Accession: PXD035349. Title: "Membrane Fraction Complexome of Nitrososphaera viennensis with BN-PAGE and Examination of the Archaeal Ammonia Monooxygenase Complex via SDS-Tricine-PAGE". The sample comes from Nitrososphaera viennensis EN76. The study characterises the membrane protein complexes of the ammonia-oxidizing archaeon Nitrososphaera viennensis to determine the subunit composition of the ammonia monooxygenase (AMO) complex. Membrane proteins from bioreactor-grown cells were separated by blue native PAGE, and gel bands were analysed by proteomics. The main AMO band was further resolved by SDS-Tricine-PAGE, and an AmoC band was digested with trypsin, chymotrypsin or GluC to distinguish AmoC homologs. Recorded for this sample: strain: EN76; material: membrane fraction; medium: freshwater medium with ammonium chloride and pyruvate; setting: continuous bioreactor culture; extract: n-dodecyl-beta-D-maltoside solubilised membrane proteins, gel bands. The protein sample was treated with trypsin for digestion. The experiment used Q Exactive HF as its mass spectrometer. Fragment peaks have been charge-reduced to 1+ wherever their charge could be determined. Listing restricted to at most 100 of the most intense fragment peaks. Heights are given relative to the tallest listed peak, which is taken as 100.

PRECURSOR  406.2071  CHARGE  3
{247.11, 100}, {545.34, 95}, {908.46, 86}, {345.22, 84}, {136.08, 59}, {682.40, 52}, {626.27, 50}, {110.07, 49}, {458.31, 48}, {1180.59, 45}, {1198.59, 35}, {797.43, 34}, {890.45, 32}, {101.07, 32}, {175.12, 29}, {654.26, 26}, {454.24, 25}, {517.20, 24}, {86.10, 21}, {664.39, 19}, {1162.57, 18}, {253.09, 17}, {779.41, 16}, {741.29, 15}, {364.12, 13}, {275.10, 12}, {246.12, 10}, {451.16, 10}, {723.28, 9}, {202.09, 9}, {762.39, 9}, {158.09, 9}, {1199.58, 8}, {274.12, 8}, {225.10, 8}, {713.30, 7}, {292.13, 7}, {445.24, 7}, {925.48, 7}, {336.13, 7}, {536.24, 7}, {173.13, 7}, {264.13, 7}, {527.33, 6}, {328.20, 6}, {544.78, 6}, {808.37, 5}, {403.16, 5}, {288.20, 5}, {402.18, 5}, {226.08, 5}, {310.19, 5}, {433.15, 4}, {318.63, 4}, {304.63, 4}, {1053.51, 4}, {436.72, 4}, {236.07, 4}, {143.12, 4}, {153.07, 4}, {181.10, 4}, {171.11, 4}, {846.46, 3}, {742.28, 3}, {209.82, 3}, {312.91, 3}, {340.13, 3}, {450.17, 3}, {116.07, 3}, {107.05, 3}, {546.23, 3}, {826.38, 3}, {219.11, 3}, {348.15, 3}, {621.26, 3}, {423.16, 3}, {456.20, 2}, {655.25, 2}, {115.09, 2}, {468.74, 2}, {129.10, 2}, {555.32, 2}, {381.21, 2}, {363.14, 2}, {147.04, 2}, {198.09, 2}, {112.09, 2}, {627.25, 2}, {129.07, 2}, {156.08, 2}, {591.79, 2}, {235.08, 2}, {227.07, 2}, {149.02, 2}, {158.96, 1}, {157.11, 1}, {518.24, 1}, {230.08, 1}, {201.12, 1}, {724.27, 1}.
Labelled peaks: 175.12 y(1)+ +R | 288.20 y(2)+ +I | 345.22 y(3)+ +G | 458.31 y(4)+ +I | 545.34 y(5)+ +S | 682.40 y(6)+ +H | 797.43 y(7)+ +D | 925.48 y(8)+ +Q | 544.78 y(9)++ +Y | 292.13 b(2)+ +QY | 157.11 y(1)-H2O+ | 158.09 y(1)-NH3+ | 328.20 y(3)-NH3+ | 527.33 y(5)-H2O+ | 664.39 y(6)-H2O+ | 779.41 y(7)-H2O+ | 908.46 y(8)-NH3+ | 454.24 y(8)-H2O++ | 274.12 b(2)-H2O+ | 275.10 b(2)-NH3+ | 402.18 b(3)-H2O+ | 403.16 b(3)-NH3+ | 517.20 b(4)-H2O+ | 654.26 b(5)-H2O+ | 655.25 b(5)-NH3+ | 741.29 b(6)-H2O+ | 742.28 b(6)-NH3+ | 456.20 b(8)-H2O++ | 101.07 a(1)+ | 264.13 a(2)+ | 143.12 internal IG-CO | 171.11 internal IG | 173.13 internal SI-CO | 201.12 internal SI | 225.10 internal HS | 253.09 internal DH | 340.13 internal DHS | 86.10 imm. L/I | 110.07 imm. H | 112.09 imm. R-NH3 | 136.08 imm. Y
Proposed peptides:
  QYQDHSIGIR, 0.99
PTMs: none; Elemental formula: C52H81N17O17; Matched intensity: 63%; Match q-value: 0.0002; Protein's organism: Nitrososphaera viennensis; Neutral mass: 1215.599 Da; Stretches of unproven order: none